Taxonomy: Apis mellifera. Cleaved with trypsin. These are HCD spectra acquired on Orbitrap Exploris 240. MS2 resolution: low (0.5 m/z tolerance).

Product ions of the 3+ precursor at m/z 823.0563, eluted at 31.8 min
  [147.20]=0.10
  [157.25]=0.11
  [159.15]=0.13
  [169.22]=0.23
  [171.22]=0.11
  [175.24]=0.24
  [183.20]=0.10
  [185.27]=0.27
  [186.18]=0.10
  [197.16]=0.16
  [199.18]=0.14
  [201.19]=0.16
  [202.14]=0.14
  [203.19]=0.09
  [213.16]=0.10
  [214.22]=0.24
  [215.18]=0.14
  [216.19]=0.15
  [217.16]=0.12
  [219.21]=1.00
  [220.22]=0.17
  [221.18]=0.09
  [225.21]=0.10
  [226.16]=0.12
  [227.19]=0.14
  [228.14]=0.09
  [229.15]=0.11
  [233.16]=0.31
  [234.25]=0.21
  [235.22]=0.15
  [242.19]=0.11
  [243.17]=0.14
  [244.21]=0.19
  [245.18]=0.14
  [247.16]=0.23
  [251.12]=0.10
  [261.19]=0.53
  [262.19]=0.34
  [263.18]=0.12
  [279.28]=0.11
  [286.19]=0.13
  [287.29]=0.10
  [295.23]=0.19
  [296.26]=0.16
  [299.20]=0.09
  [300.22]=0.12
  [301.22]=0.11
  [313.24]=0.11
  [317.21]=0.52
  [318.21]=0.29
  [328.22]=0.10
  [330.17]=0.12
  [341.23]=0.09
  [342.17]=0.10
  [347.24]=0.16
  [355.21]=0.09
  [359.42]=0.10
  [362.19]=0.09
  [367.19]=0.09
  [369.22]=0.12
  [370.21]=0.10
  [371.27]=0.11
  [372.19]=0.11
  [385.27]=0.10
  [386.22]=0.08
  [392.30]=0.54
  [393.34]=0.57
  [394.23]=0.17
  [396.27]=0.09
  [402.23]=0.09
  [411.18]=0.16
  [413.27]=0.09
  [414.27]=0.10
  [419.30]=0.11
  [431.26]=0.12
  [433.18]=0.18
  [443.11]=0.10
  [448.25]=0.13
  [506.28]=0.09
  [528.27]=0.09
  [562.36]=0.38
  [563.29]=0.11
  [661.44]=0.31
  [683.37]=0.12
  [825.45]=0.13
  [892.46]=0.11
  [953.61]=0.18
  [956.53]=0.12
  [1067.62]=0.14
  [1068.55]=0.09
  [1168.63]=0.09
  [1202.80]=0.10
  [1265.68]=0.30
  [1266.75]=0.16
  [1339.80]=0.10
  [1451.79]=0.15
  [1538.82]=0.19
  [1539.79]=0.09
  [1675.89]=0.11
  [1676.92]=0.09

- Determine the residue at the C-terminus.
  Residue: arginine (R).

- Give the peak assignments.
  175.24 (y1 +R), 347.24 (y3 +AT), 448.25 (y4 +T), 562.36 (y5 +N), 661.44 (y6 +V), 1067.62 (y9 +NEY), 1168.63 (y10 +T), 1265.68 (y11 +P), 1451.79 (y13 +GE), 1538.82 (y14 +S), 1675.89 (y15 +H), 247.16 (b2 +FV), 362.19 (b3 +D), 419.30 (b4 +G), 431.26 (y4-NH3), 229.15 (b2-H2O), 219.21 (a2), 953.61 (y8 or b17++), 563.29 (y5 13C), 1068.55 (y9 13C), 1266.75 (y11 13C), 1539.79 (y14 13C), 1676.92 (y15 13C)

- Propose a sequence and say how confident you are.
  FVDGLM(ox)IHSGEPTNEYVNTATR (99%)

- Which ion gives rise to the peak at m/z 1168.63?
  Ion: y10. m/z: 1168.63. Corresponds to the last 10 residues (TNEYVNTATR), charge 1+.

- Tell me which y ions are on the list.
  y1, y3, y4, y5, y6, y9, y10, y11, y13, y14 and y15.

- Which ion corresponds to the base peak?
  The ion a2 gives the peak at m/z 219.21; it corresponds to the first 2 residues (FV), charge 1+, minus CO.